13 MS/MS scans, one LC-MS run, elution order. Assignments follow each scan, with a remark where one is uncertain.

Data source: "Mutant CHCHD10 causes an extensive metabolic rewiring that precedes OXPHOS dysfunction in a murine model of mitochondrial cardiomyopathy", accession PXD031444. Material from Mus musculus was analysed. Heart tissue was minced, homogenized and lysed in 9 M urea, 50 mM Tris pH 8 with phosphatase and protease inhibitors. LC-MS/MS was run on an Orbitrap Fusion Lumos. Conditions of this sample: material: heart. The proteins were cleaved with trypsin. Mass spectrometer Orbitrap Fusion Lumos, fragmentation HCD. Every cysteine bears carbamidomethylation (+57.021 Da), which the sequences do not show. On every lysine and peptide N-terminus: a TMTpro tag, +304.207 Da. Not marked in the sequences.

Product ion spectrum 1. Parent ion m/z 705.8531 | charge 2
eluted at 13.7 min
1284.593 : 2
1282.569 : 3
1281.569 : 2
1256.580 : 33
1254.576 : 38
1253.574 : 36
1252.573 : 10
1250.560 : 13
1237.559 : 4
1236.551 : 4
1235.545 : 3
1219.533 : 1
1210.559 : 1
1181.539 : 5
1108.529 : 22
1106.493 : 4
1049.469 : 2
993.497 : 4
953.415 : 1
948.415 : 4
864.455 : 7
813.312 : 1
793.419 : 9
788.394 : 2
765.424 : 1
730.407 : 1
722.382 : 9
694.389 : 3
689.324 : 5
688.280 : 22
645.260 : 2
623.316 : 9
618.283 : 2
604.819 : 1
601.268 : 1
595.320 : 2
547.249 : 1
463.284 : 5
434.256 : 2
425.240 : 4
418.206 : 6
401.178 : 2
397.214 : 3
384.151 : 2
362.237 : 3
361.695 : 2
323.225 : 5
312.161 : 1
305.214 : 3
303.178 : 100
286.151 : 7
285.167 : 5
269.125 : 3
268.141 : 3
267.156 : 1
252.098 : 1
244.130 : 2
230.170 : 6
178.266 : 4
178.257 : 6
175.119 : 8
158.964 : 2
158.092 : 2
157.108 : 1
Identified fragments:
* 175.119 = y1 +R
* 303.178 = y2 +Q
* 418.206 = y3 +D
* 547.249 = y4 +E
* 618.283 = y5 +A
* 689.324 = y6 +A
* 788.394 = y7 +V
* 948.415 = y8 +C
* 1049.469 = y9 +T
* 362.237 = b1 +G
* 463.284 = b2 +T
* 623.316 = b3 +C
* 722.382 = b4 +V
* 793.419 = b5 +A
* 864.455 = b6 +A
* 993.497 = b7 +E
* 1108.529 = b8 +D
* 157.108 = y1-18
* 158.092 = y1-17
* 285.167 = y2-18
* 286.151 = y2-17
* 401.178 = y3-17
* 595.320 = a3
* 694.389 = a4
* 765.424 = a5
* 305.214 = whole tag
Interpretation: GTCVAAEDQR
Assignment confidence: good
Competing matches: -

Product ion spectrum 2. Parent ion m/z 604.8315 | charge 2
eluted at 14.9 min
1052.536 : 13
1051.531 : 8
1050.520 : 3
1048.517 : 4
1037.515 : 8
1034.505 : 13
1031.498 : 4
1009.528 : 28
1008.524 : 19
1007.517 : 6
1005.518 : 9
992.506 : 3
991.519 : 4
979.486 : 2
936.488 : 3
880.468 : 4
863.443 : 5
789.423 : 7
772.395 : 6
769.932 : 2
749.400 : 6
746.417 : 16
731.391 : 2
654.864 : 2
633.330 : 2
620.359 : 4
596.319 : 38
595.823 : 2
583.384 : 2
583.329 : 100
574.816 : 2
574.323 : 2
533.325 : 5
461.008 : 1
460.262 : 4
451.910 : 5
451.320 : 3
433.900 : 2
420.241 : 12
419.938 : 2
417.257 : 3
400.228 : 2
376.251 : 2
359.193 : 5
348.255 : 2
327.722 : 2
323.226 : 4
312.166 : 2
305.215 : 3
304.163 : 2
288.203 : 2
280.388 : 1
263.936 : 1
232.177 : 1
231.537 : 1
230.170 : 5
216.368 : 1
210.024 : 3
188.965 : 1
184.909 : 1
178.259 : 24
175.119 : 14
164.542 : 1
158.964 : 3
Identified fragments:
* 175.119 = y1 +R
* 460.262 = y3 +ER
* 789.423 = y6 +LSE
* 420.241 = b1 +D
* 533.325 = b2 +L
* 620.359 = b3 +S
* 749.400 = b4 +E
* 772.395 = y6-17
* 731.391 = b4-18
* 595.823 = precursor-18^2
* 596.319 = precursor-17^2
* 305.215 = whole tag
Interpretation: DLSEERR
Assignment confidence: speculative
Competing matches: -

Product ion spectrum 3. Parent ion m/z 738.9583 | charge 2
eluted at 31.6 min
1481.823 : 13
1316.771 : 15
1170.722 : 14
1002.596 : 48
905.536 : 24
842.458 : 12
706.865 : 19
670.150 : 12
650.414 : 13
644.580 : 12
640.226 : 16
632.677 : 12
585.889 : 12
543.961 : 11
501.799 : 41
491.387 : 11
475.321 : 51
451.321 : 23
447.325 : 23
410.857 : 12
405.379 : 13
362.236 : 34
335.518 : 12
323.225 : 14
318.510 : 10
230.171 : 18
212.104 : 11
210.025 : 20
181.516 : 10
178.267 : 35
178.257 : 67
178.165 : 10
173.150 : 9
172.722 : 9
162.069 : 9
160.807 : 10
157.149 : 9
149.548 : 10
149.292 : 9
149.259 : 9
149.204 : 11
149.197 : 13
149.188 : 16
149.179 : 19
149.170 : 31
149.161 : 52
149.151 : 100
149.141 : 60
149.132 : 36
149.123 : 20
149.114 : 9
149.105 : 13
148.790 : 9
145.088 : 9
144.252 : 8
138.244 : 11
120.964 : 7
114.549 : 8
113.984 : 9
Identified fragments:
* 451.321 = y1 +K
* 650.414 = y3 +QA
* 905.536 = y6 +PSA
* 1002.596 = y7 +P
* 501.799 = y7^2
* 362.236 = b1 +G
* 475.321 = b2 +L
* 447.325 = a2
Interpretation: GLPPSAQAK
Assignment confidence: tentative
Competing matches: -

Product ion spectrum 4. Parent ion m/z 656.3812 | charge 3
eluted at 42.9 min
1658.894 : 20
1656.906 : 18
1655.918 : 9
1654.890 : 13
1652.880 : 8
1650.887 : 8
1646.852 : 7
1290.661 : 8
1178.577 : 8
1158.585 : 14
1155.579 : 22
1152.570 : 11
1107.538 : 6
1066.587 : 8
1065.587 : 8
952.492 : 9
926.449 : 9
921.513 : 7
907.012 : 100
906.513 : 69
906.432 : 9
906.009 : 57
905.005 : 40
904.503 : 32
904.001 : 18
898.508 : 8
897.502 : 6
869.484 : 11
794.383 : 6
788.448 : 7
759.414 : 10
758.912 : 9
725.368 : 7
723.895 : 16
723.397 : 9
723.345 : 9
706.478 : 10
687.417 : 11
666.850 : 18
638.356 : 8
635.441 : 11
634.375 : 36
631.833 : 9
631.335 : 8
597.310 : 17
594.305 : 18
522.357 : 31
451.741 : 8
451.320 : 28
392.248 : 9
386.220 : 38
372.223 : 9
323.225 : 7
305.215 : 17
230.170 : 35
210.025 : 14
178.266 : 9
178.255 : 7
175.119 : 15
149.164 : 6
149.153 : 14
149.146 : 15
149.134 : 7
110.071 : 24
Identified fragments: none
Interpretation: none found

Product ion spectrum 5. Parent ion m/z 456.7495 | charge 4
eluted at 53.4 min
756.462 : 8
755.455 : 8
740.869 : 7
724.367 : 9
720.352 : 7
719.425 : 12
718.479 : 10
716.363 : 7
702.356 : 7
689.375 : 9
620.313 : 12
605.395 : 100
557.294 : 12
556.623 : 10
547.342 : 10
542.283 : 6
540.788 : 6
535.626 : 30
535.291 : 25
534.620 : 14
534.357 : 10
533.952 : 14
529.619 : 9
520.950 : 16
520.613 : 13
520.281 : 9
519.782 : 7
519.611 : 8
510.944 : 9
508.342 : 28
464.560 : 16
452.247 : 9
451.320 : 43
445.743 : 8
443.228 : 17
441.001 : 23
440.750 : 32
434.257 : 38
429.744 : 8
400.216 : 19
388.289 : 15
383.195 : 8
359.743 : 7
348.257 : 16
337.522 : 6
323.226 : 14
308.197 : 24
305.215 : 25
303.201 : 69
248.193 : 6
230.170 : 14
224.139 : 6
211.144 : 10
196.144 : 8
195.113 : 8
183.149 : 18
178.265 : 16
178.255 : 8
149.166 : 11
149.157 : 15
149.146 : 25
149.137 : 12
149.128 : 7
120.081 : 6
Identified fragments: none
Interpretation: unassigned

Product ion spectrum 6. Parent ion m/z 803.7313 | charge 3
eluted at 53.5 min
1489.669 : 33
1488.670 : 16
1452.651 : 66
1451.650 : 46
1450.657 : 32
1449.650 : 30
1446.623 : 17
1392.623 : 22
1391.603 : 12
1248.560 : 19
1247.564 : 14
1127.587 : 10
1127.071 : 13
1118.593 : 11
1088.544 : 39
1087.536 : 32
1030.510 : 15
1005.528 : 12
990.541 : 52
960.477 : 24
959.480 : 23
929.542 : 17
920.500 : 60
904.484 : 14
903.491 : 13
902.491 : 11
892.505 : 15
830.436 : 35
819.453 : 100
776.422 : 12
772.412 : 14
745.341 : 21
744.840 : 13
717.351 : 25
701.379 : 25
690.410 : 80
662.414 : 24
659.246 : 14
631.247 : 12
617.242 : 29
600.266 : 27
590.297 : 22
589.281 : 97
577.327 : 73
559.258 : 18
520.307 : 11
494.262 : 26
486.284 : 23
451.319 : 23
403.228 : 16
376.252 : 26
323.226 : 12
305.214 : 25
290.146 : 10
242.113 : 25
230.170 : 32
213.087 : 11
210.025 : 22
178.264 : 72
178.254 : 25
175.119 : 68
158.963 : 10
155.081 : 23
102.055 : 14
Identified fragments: none
Interpretation: no peptide assigned

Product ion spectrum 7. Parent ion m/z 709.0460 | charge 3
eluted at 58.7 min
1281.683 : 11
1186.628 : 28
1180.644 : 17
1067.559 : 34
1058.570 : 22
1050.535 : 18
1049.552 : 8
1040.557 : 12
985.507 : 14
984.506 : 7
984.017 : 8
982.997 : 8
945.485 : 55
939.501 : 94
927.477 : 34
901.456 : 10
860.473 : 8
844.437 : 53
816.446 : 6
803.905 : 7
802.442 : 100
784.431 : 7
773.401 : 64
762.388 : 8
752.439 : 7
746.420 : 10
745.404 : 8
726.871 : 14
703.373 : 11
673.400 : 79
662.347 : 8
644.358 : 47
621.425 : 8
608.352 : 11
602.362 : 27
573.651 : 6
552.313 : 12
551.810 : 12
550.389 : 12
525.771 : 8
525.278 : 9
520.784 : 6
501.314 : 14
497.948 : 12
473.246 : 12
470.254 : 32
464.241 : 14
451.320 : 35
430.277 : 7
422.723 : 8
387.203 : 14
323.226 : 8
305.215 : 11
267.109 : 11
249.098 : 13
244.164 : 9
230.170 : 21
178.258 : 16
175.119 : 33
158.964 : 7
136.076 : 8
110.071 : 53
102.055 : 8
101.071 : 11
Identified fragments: none
Interpretation: no reliable match

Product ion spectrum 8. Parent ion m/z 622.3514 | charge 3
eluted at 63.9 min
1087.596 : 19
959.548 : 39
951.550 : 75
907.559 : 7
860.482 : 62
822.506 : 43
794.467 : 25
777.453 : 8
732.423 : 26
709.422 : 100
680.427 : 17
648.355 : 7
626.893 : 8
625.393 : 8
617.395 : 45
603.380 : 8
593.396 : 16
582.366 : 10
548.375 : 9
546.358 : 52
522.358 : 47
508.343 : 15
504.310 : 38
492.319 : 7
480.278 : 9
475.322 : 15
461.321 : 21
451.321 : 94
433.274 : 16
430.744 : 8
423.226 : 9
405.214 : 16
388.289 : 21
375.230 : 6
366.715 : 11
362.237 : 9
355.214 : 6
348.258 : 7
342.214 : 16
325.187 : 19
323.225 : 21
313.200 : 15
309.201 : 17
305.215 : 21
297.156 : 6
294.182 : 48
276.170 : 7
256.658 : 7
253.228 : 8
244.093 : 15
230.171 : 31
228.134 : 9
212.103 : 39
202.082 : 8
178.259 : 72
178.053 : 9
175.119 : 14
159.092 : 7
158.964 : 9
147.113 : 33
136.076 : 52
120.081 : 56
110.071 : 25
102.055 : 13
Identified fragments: none
Interpretation: unassigned

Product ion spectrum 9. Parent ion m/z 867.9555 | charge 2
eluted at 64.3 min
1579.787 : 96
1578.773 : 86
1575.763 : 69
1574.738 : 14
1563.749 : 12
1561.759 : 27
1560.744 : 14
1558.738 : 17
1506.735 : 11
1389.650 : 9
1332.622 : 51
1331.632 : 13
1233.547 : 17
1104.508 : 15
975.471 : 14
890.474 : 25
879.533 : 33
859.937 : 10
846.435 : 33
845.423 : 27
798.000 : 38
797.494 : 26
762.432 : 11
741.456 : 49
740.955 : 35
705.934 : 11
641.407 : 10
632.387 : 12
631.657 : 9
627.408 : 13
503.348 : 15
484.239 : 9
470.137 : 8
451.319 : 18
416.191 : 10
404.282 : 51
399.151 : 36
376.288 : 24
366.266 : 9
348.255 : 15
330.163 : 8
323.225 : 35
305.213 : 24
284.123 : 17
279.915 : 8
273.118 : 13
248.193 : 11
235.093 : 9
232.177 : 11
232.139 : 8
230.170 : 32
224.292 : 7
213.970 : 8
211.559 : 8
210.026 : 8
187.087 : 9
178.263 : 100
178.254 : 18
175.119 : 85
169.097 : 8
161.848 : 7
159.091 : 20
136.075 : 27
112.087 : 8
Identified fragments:
* 175.119 = y1 +R
* 845.423 = y6
* 1331.632 = y10
* 404.282 = b1 +V
* 503.348 = b2 +V
* 632.387 = b3 +E
* 890.474 = b5 +EE
* 273.118 = y2-17
* 376.288 = a1
* 112.087 = R-17 immonium
* 159.091 = W immonium
* 305.213 = whole tag
Interpretation: VVEEEWQQIDR
Assignment confidence: tentative
Competing matches: -

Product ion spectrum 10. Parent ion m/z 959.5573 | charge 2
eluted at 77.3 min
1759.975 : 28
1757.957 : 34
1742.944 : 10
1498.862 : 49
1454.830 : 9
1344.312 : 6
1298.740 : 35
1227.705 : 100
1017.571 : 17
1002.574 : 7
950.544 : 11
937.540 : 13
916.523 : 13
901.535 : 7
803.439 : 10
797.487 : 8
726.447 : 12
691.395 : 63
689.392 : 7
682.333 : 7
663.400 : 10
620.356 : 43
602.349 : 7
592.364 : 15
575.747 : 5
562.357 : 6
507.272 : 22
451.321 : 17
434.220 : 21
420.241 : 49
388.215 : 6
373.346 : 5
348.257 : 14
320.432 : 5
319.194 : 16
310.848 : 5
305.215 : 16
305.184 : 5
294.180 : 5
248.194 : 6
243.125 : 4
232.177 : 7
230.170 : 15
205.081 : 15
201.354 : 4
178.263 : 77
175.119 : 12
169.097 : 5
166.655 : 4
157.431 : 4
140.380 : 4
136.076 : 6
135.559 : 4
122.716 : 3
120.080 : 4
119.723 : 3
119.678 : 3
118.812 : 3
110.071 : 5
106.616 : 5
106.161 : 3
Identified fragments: none
Interpretation: no confident match

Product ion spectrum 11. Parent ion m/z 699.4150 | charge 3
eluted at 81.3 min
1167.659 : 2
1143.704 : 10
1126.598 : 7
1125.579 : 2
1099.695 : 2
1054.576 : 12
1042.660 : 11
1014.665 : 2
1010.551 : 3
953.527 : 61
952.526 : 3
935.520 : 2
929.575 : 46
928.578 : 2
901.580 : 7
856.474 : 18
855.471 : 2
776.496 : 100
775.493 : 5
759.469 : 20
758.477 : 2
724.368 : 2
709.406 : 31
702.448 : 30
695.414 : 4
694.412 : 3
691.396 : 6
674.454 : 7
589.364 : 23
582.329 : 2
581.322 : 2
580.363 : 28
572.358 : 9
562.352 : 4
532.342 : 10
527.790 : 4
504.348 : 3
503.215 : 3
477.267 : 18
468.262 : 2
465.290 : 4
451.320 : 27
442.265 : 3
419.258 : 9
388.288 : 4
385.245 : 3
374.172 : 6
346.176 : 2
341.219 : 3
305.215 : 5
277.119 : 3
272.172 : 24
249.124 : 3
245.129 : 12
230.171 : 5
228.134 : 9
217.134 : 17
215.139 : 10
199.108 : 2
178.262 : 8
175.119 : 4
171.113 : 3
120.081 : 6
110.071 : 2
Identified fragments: none
Interpretation: no confident match

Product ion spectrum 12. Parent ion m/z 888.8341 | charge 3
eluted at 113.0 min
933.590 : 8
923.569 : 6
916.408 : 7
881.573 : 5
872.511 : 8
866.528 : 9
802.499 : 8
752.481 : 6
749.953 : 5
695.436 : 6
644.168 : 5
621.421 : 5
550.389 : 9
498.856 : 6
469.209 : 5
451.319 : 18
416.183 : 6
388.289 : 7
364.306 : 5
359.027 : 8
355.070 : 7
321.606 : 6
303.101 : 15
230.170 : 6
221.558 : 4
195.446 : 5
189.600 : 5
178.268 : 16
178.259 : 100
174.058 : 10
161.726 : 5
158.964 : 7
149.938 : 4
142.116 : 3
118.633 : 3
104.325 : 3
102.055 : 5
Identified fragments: none
Interpretation: unidentified

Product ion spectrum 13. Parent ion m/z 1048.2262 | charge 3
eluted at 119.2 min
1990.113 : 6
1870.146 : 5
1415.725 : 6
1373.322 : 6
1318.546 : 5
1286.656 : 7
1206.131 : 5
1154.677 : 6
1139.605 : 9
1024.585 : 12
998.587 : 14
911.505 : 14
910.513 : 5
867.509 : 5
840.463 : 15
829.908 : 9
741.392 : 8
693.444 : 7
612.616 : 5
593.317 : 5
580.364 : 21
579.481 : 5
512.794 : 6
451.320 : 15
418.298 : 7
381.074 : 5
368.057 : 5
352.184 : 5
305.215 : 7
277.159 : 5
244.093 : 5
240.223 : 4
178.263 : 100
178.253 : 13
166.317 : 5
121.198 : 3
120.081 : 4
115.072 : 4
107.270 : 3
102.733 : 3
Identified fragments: none
Interpretation: unknown